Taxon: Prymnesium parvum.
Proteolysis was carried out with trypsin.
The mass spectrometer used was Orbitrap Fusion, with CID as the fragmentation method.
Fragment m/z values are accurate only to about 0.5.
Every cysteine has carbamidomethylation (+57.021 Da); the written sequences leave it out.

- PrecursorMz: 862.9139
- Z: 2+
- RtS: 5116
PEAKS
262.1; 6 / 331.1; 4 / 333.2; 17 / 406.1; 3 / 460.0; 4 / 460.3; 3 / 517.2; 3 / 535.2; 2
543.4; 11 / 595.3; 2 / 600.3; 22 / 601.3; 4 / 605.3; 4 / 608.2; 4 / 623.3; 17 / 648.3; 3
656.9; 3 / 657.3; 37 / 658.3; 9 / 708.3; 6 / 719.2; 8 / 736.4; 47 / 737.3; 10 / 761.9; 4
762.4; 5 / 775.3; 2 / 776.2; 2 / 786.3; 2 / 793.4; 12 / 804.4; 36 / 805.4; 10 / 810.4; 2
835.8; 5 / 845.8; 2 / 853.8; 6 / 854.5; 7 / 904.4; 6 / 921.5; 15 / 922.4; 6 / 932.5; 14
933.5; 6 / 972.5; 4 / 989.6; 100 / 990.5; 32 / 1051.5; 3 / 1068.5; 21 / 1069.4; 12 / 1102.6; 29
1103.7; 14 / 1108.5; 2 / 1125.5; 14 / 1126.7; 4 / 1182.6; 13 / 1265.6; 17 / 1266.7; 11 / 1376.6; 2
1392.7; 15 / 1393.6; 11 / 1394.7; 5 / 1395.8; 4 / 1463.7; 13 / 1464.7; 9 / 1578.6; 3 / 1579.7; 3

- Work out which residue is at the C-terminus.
  K, lysine.

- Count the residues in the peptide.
  The peptide has 16 residues.

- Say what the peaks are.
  {"989.6": "y10", "736.4": "b6", "657.3": "y7", "804.4": "y8", "990.5": "y10+i", "1102.6": "y11", "600.3": "y6", "1068.5": "b9", "623.3": "b5", "1265.6": "y12", "333.2": "y3", "1392.7": "b13", "921.5": "b8", "932.5": "y9", "1125.5": "b10", "1103.7": "y11+i", "1463.7": "b14", "1182.6": "b11", "1069.4": "b9+i", "793.4": "b7", "1393.6": "b13+i", "543.4": "y5", "1266.7": "y12+i", "805.4": "y8+i", "737.3": "b6+i", "658.3": "y7+i", "1464.7": "b14+i", "719.2": "b6-NH3", "904.4": "b8-NH3", "922.4": "b8+i", "708.3": "a6", "262.1": "y2", "933.5": "y9+i", "761.9": "y14^2", "605.3": "b5-H2O", "972.5": "y10-NH3", "601.3": "y6+i", "331.1": "b3", "1126.7": "b10+i", "1051.5": "b9-NH3", "460.3": "b4", "595.3": "a5", "1376.6": "y13-H2O", "1108.5": "b10-NH3", "776.2": "b7-NH3", "775.3": "b7-H2O"}

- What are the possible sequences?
  MAQEYIGQFGGPIADK
Estimated confidence: firm

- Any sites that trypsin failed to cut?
  No missed sites.

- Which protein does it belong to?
  glycerol-3-phosphate dehydrogenase (AB1Y20_021276, A0AB34JLL2), residues 635 to 650.